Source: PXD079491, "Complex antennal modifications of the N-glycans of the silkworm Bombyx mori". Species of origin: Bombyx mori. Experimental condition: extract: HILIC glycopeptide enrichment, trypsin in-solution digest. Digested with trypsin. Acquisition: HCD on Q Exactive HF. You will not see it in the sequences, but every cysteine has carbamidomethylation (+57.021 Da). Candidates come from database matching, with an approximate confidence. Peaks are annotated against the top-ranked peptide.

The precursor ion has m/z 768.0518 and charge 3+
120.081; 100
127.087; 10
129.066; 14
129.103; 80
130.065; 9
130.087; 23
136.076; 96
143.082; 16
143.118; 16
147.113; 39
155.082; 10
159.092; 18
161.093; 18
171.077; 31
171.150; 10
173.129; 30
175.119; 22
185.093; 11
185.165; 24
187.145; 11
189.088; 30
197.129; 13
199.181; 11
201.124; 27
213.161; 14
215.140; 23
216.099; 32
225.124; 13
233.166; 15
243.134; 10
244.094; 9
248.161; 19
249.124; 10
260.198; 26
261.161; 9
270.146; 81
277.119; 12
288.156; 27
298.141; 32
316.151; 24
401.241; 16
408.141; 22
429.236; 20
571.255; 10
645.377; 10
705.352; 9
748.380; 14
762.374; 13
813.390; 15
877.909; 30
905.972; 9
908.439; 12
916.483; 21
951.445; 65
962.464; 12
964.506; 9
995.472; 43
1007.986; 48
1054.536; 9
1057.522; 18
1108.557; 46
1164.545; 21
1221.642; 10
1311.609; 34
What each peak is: 120.081 -> F immonium, 129.103 -> y1-H2O, 130.087 -> y1-NH3, 136.076 -> Y immonium, 147.113 -> y1, 161.093 -> a2, 171.077 -> b2-H2O, 173.129 -> int(TV-CO), 185.165 -> int(VL-CO), 189.088 -> b2, 201.124 -> int(TV), 213.161 -> int(VL), 215.140 -> int(IE-CO), 216.099 -> int(NT), 225.124 -> int(IE-H2O), 233.166 -> int(LF-CO), 243.134 -> int(IE), 244.094 -> int(EN), 249.124 -> int(FE-CO), 260.198 -> y2, 261.161 -> int(LF), 270.146 -> b3-H2O, 277.119 -> int(FE), 288.156 -> b3, 401.241 -> b4, 705.352 -> y17^3+, 762.374 -> precursor-NH3^3+, 813.390 -> y13^2+, 877.909 -> y14^2+, 951.445 -> y15^2+, 1007.986 -> y16^2+, 1057.522 -> y17^2+, 1164.545 -> y9, 1311.609 -> y10
Putative peptide: STVLFENTVFSCHYIEDLK
Certainty: 0.99
Alternatives: -
Chemical formula: C104H156N24O33S | Calculated mass: 2301.0987 Da | Bond coverage: 9 of 18 | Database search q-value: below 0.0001 | Measured neutral mass: 2301.134 Da | Residues the ladder does not order: S1-T2, N7-V9, S11-D17